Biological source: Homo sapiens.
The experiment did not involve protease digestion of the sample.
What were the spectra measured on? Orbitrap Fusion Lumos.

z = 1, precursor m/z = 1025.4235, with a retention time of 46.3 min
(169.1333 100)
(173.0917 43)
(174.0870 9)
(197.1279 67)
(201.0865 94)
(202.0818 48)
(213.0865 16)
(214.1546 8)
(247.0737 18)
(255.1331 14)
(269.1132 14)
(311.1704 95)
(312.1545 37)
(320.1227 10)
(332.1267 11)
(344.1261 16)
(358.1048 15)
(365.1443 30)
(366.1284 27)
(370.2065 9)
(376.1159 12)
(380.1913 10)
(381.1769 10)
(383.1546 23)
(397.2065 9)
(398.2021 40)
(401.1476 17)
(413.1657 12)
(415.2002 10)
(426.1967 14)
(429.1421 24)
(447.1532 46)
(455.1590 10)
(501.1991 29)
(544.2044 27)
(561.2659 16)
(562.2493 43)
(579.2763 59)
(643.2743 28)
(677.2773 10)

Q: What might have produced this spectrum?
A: AEMDPVNSY [confident]

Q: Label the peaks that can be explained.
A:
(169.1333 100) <?>
(173.0917 43) <a2>
(174.0870 9) <?>
(197.1279 67) <?>
(201.0865 94) <b2>
(202.0818 48) <?>
(213.0865 16) <?>
(214.1546 8) <?>
(247.0737 18) <?>
(255.1331 14) <?>
(269.1132 14) <y2>
(311.1704 95) <PVN internal>
(312.1545 37) <DPV internal>
(320.1227 10) <?>
(332.1267 11) <b3>
(344.1261 16) <MDP internal>
(358.1048 15) <EMD-H2O internal>
(365.1443 30) <y3-H2O>
(366.1284 27) <?>
(370.2065 9) <?>
(376.1159 12) <EMD internal>
(380.1913 10) <?>
(381.1769 10) <?>
(383.1546 23) <y3>
(397.2065 9) <?>
(398.2021 40) <PVNS internal>
(401.1476 17) <?>
(413.1657 12) <?>
(415.2002 10) <?>
(426.1967 14) <DPVN internal>
(429.1421 24) <b4-H2O>
(447.1532 46) <b4>
(455.1590 10) <?>
(501.1991 29) <?>
(544.2044 27) <b5>
(561.2659 16) <y5-H2O>
(562.2493 43) <y5-NH3>
(579.2763 59) <y5>
(643.2743 28) <b6>
(677.2773 10) <y6-NH3>

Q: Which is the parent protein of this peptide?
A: Zinc finger protein 536 (ZNF536, O15090), residues 513 to 521.

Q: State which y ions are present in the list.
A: y2, y3 and y5.

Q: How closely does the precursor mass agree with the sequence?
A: From the calculated m/z, 1025.4244, an error of -0.9 ppm follows.

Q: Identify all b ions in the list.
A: b2, b3, b4, b5 and b6.